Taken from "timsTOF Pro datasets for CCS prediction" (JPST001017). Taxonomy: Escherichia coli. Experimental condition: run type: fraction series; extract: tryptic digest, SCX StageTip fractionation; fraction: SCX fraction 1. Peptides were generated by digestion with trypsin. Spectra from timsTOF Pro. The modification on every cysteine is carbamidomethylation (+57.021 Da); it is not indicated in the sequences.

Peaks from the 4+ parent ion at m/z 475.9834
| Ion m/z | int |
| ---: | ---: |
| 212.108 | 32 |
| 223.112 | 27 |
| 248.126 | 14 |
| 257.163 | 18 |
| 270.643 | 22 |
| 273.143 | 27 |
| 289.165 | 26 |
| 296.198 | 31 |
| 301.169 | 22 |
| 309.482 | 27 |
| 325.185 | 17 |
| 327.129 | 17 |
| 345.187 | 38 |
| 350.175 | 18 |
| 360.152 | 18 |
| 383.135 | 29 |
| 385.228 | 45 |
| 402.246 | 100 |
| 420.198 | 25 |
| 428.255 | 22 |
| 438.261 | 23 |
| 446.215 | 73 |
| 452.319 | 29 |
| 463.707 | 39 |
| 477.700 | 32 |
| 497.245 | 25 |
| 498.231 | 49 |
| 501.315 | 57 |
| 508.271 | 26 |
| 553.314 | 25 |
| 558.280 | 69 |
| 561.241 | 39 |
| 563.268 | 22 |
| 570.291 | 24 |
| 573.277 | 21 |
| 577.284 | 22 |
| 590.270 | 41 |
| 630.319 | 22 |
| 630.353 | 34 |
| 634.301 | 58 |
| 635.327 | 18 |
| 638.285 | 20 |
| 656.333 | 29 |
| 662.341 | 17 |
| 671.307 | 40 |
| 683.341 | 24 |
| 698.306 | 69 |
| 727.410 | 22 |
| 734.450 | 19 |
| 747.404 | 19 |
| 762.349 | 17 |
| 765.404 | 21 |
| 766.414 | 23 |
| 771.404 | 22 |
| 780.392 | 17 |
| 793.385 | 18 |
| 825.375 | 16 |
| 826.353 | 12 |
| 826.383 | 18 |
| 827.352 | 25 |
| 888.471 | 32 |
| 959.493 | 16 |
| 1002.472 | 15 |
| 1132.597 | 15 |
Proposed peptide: GREM(+15.99)AHQQIGM(+15.99)EVLNR (99%)
Calculated monoisotopic mass: 1899.9044 Da
Error: +0.1 ppm
Matched intensity: 21%
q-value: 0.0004
Neutral mass: 1899.904 Da
Assignments: y(2) at 289.165, y(3) at 402.246, b(5)-CH4SO at 497.245, y(4) at 501.315, b(5) at 561.241, y(14)^3+ at 563.268, y(5) at 630.353, b(6) at 698.306, b(7) at 826.353